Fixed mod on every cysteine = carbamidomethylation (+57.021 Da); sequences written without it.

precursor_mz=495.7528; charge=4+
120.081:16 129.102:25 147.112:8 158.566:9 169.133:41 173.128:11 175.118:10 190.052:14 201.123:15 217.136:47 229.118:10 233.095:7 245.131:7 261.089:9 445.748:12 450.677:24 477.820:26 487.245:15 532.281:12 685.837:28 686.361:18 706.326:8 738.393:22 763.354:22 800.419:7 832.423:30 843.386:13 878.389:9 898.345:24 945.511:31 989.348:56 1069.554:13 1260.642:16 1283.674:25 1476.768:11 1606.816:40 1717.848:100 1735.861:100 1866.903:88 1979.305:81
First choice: LMEMSKDSLLGDKGQTAR
Confidence: 0.99
Molecular formula: C81H142N24O29S2
Precursor mass error: +0.3 ppm
Explained intensity: 53%
Neutral mass: 1978.982 Da
Marked peaks: 175.118 is y1+; 532.281 is y5+; 832.423 is y8+; 945.511 is y9+; 1260.642 is y12+; 738.393 is y14++; 1606.816 is y15+; 1735.861 is y16+; 1866.903 is y17+; 245.131 is b2+; 686.361 is y13-NH3++; 1717.848 is y16-H2O+; 217.136 is a2+; 173.128 is SL-CO internal; 201.123 is SL internal; 233.095 is ME-CO internal; 261.089 is ME internal

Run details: Taxon: Homo sapiens. Sample conditions: strain: HCT116; material: cells; treatment: DSP crosslinking; extract: immunoprecipitation, on-bead tryptic digest. The digest was prepared with trypsin. The mass spectrometer used for acquisition was Q Exactive Plus. Where isotope peaks gave a fragment's charge, it was converted to its singly charged m/z.